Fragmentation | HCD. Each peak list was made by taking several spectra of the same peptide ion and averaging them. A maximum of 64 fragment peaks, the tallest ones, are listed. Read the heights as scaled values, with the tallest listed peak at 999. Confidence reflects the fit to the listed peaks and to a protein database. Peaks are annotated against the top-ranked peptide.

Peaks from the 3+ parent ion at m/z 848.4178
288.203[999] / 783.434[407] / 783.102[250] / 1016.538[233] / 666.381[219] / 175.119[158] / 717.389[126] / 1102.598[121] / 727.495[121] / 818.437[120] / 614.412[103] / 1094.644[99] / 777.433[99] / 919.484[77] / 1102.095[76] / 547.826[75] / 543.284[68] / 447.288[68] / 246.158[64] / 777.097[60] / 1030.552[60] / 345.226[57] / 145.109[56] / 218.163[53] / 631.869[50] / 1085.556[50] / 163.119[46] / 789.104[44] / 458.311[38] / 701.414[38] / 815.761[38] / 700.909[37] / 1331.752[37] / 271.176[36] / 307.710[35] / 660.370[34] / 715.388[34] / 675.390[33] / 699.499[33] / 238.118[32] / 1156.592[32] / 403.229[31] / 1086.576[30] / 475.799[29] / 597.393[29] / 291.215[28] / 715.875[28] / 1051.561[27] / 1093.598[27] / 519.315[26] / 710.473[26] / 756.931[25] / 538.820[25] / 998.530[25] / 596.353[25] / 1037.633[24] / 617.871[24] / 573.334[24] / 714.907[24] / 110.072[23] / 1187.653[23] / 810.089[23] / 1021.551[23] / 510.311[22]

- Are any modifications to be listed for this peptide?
  The answer is yes: an iTRAQ 4-plex tag on the N-terminus, phosphorylation on S7 and phosphorylation on S13.

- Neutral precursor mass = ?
  2542.232 Da; that is (m/z − 1.00728) times 3.

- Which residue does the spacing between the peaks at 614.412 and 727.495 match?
  They sit 113.083 apart, and that matches leucine or isoleucine (L/I) (residue mass 113.084).

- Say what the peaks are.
  175.12	y1
288.20	y2
403.23	y3
573.33	y5
660.37	y6
717.39	y7
818.44	y8
919.48	y9
1016.54	y10
246.16	b1
345.23	b2
458.31	b3
614.41	b4
307.71	b4(2+)
727.50	b5
271.18	y2-NH3
998.53	y10-H2O
1085.56	y11-H3PO4
543.28	y11-H3PO4(2+)
1156.59	y12-H3PO4
710.47	b5-NH3
447.29	b7-H3PO4(2+)
1030.55	b8-H2O
475.80	b8-H3PO4(2+)
1037.63	b9-H3PO4
519.32	b9-H3PO4(2+)
1094.64	b10-H3PO4
547.83	b10-H3PO4(2+)
596.35	b11-H3PO4(2+)
631.87	b12-H3PO4(2+)
218.16	a1
699.50	a5
815.76	p-H3PO4(3+)
145.11	intact tag
1086.58	y11-H3PO4 iso1

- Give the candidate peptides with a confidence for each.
  (itraq4)-TVIRLPS(ph)GSGPAS(ph)PTTGSAVDIR (very strong)

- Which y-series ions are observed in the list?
  y1, y2, y3, y5, y6, y7, y8, y9 and y10.

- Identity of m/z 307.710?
  The peak at m/z 307.710 comes from b4(2+), that is, the first 4 residues (TVIR), charge 2+.

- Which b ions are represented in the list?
  b1, b2, b3, b4 and b5.